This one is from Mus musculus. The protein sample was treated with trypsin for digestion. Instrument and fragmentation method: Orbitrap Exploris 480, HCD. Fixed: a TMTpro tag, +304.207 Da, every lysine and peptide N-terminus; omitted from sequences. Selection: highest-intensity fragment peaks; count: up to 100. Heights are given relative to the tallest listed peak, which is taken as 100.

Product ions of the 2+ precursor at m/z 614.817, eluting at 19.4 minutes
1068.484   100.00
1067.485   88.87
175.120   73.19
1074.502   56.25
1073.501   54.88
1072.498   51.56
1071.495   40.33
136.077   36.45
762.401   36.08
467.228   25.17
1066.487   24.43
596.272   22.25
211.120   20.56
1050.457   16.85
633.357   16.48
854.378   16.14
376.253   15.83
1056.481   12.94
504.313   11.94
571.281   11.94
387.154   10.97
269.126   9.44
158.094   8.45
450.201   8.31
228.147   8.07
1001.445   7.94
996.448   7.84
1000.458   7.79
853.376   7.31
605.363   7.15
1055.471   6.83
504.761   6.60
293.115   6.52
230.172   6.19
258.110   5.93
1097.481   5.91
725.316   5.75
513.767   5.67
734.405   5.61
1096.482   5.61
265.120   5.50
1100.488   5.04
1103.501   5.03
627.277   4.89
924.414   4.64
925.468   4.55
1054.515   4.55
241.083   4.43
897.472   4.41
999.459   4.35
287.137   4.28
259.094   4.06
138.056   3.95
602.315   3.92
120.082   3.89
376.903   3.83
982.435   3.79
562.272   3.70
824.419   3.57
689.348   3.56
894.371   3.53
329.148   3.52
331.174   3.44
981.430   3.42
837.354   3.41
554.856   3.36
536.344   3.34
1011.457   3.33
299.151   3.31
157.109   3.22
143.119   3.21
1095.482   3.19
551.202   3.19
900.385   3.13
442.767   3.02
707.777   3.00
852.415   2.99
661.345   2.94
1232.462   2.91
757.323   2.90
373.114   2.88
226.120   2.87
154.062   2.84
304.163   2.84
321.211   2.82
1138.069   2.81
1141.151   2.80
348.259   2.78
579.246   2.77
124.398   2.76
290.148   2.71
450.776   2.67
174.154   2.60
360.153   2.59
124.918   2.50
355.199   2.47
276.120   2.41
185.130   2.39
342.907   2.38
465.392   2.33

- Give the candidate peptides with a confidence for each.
  AQEEYER
Certainty: 0.99

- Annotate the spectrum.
  - 136.077: imm Y
- 157.109: y1-H2O+
- 158.094: y1-NH3+
- 175.120: y1+
- 287.137: y2-NH3+
- 304.163: y2+
- 348.259: a1+
- 376.253: b1+
- 387.154: int(QEE)
- 450.201: y3-NH3+
- 467.228: y3+
- 504.313: b2+
- 551.202: int(EEYE)
- 579.246: y4-NH3+
- 596.272: y4+
- 605.363: a3+
- 633.357: b3+
- 725.316: y5+
- 734.405: a4+
- 762.401: b4+
- 853.376: y6+
- 897.472: a5+
- 925.468: b5+
- 1054.515: b6+

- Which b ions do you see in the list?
  b1, b2, b3, b4, b5 and b6.

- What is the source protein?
  Thyroid transcription factor 1-associated protein 26 (Ccdc59, Q8R2N0), residues 171 to 177; number of other genes with the same peptide: 1.

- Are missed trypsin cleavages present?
  No missed cleavages.